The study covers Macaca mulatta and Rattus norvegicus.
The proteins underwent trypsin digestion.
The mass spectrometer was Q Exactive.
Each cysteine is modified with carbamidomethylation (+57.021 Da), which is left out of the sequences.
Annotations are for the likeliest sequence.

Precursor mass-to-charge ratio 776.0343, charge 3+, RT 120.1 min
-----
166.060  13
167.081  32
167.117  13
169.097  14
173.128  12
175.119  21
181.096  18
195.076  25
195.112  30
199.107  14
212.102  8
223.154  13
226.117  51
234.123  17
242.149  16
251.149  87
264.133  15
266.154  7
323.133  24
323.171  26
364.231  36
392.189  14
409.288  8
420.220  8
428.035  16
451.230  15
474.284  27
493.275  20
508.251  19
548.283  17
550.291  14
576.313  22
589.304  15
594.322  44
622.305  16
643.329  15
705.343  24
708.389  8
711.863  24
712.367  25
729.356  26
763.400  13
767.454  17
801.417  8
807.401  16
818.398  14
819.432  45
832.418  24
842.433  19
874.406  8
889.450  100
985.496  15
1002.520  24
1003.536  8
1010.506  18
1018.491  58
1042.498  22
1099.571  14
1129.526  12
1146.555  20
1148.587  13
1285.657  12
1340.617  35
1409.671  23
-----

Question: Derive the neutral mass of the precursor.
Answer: 2325.081 Da; that is (m/z − 1.00728) times 3.

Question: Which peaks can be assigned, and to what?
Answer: y1 (175.12); y3 (474.28); y4 (589.30); y8 (889.45); y9 (1018.49); y10 (1146.56); y11^2 (622.31); b2 (251.15); b3 (364.23); b4 (493.28); b5 (594.32); b7 (819.43); y10-NH3 (1129.53); y13-H3PO4 (1409.67); y13-H3PO4^2 (705.34); b5-H2O (576.31); b7-H2O (801.42); a2 (223.15); TP-H2O internal (181.10); TP internal (199.11); PQ internal (226.12); PQP internal (323.17)

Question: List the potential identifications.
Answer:
1) LHLETPQPS[+79.9663]PQEGGSVDIWR (confidence 0.99)